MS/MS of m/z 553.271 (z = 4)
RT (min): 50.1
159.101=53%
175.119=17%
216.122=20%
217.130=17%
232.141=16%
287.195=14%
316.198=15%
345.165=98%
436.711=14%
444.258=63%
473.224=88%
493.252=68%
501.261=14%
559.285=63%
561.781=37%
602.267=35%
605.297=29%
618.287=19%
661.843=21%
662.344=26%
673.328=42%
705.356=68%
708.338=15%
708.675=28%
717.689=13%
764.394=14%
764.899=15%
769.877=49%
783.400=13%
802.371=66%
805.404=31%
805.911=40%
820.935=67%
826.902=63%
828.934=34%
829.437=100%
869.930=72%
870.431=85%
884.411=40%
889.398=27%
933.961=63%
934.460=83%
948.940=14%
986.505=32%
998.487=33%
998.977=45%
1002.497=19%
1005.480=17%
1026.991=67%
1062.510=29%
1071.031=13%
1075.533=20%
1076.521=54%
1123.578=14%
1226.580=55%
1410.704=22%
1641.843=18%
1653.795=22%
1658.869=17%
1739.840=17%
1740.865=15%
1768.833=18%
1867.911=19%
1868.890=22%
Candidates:
1) AQVQDNESLSHLNREQEGR: 0.99
Monoisotopic mass: 2209.0472 Da | Intensity explained: 74% | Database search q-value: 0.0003 | Neutral mass: 2209.055 Da | Residues whose order the peaks leave open: N13-R14
Explained peaks: {"159.101": "z1", "175.119": "y1", "216.122": "z2", "217.130": "c2", "232.141": "y2", "316.198": "c3", "345.165": "z3", "436.711": "z7++", "444.258": "c4", "473.224": "z4", "493.252": "z8++", "559.285": "c5", "561.781": "z9++", "602.267": "z5", "605.297": "z10++", "618.287": "y5", "661.843": "z11++", "662.344": "z11++ iso1", "673.328": "c6", "705.356": "z12++", "708.338": "z18+++", "708.675": "z18+++ iso1", "769.877": "z13++", "802.371": "c7", "805.404": "c14++", "805.911": "c14++ iso1", "826.902": "z14++", "869.930": "c15++", "870.431": "c15++ iso1", "884.411": "z15++", "889.398": "c8", "933.961": "c16++", "934.460": "c16++ iso1", "986.505": "z8+H", "998.487": "c17++", "1002.497": "c9", "1026.991": "c18++", "1226.580": "c11", "1410.704": "z12+H", "1653.795": "z14+H", "1768.833": "z15+H"}

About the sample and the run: The origin of the sample is Mus musculus. Synaptosomes/microsomes isolated by sucrose-gradient centrifugation, cross-linked with 1 mM DSSO, reduced, alkylated, Lys-C/trypsin digested, SCX fractionated; C18 reversed-phase LC on Orbitrap with CID-MS2-MS3-ETD-MS2 acquisition. Sample details: run type: fraction series; strain: C57BL/6; material: cerebellum; extract: synaptosome fraction; treatment: DSSO cross-linking; fraction: SCX fraction 19. The digesting enzyme was trypsin. Run on LTQ Orbitrap Elite, fragmented with ETD.